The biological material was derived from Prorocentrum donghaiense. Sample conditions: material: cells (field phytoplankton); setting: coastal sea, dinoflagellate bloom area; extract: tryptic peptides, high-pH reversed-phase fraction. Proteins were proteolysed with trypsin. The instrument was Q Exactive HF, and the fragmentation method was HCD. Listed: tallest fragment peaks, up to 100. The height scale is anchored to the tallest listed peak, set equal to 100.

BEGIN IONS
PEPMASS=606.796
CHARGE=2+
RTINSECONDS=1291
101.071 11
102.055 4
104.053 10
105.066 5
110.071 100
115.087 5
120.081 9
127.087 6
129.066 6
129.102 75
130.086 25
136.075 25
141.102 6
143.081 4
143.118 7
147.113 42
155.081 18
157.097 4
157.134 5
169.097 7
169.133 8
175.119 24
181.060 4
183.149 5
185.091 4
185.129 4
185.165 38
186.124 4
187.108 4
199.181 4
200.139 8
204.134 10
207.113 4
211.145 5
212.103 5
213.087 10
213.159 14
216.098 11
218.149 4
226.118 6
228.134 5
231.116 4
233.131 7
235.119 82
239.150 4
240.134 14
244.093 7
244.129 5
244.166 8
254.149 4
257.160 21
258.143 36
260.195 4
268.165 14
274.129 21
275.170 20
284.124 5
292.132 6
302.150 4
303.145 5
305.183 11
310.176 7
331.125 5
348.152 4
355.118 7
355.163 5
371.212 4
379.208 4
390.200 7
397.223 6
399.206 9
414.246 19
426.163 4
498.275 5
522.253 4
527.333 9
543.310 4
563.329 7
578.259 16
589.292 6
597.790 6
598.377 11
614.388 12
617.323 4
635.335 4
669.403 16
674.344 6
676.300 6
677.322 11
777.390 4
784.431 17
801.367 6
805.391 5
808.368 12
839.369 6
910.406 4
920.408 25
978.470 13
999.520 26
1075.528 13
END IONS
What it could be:
- HPGIMVGMDQK	99%
Mods: none | Chemical formula: C51H85N15O15S2 | Calculated mass: 1211.5791 Da | Matched intensity: 51% | Cleavages seen: 8 of 10 | Protein match: Actin (PMIC02512_LOCUS2451, A0A7S2TC39) | Measured neutral mass: 1211.577 Da | Order not shown by the fragments: G3-I4, G7-M8
Matched peaks:
- y1, 147.113
- y2, 275.170
- y3, 390.200
- y5, 578.259
- y6, 677.322
- y7, 808.368
- y9, 978.470
- y10, 1075.528
- b2, 235.119
- b6, 635.335
- y1-H2O, 129.102
- y1-NH3, 130.086
- y2-H2O, 257.160
- y2-NH3, 258.143
- b3-H2O, 274.129
- b6-H2O, 617.323
- b7-H2O, 674.344
- b8-H2O, 805.391
- b9-H2O, 920.408
- precursor-H2O^2, 597.790
- internal PGI, 268.165
- internal PGIM, 399.206
- internal PGIMV, 498.275
- Q immonium, 101.071
- M immonium, 104.053
- H immonium, 110.071